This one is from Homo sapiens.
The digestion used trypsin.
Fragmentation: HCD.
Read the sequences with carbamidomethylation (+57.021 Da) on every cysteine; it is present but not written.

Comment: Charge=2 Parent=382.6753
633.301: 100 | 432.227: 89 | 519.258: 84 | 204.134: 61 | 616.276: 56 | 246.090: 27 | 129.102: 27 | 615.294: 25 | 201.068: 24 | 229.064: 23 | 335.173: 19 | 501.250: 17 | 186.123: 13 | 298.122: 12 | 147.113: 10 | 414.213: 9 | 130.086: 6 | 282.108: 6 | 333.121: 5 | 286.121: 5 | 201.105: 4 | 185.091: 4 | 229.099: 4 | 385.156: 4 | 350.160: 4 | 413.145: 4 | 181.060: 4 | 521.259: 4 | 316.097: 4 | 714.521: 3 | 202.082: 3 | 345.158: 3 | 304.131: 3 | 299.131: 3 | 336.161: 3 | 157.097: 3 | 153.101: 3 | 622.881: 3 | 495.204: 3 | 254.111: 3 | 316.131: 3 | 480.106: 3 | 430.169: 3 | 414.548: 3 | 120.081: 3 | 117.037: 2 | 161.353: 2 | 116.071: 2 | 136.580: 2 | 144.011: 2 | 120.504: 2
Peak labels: 147.113 y_1 +K, 204.134 y_2 +G, 335.173 y_3 +M, 432.227 y_4 +P, 519.258 y_5 +S, 633.301 y_6 +N, 246.090 b_2 +MN, 333.121 b_3 +S, 129.102 y_1-H2O, 130.086 y_1-NH3, 186.123 y_2-H2O, 414.213 y_4-H2O, 501.250 y_5-H2O, 615.294 y_6-H2O, 616.276 y_6-NH3, 229.064 b_2-NH3, 316.097 b_3-NH3, 413.145 b_4-NH3, 157.097 internal SP-CO, 185.091 internal SP, 201.105 internal PM-CO, 202.082 internal NS, 229.099 internal PM, 286.121 internal PMG, 298.122 internal SPM-H2O, 316.131 internal SPM
Suggested sequence: MNSPMGK (high, 99%)
PTMs: none
Chemical formula: C30H53N9O10S2
Mass error: +0.5 ppm
Bond coverage: 6 of 6
Protein's organism: Homo sapiens
Order taken from the database: none